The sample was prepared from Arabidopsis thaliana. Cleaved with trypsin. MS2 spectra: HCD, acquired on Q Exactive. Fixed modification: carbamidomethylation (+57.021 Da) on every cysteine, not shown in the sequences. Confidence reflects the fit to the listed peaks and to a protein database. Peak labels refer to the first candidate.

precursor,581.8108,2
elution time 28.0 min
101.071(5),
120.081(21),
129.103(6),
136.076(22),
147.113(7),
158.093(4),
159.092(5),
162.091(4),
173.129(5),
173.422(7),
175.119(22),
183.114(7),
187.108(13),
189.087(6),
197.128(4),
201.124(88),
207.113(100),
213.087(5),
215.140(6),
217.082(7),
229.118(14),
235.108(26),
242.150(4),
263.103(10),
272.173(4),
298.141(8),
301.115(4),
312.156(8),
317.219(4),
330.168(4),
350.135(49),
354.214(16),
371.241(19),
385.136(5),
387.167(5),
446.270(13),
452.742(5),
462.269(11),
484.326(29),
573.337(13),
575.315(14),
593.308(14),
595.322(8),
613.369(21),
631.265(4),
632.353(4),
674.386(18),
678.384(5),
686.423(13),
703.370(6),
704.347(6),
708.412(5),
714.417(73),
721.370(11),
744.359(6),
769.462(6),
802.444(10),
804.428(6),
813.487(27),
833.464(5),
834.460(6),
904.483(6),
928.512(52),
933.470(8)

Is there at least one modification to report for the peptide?
Negative.

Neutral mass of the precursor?
The value is 1161.607 Da, the product of (m/z − 1.00728) and 2.

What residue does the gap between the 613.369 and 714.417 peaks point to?
The residue matching the gap of 101.048 is threonine (T), residue mass 101.048.

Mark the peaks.
120.081 (imm(F)), 158.093 (y1-NH3+), 173.129 (int. VT-CO), 175.119 (y1+), 183.114 (int. VT-H2O), 197.128 (int. PV), 201.124 (int. VT), 207.113 (a2+), 235.108 (b2+), 263.103 (int. FD), 312.156 (int. VTE-H2O), 330.168 (int. VTE), 350.135 (b3+), 354.214 (y3-NH3+), 371.241 (y3+), 484.326 (y4+), 613.369 (y5+), 714.417 (y6+), 813.487 (y7+), 928.512 (y8+)

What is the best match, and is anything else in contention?
SFDVTELPVR [confident, 99%]

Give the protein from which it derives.
Coatomer subunit beta'-1 (At1g79990, Q9CAA0), residues 52 to 61 (other genes whose proteins hold it: 3).

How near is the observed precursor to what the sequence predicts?
By calculation the m/z is 581.8088, which means an error of +3.5 ppm.

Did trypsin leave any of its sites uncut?
Count: 0.

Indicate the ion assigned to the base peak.
Ion: a2+. m/z: 207.113. Corresponds to the first 2 residues (SF), charge 1+, minus CO.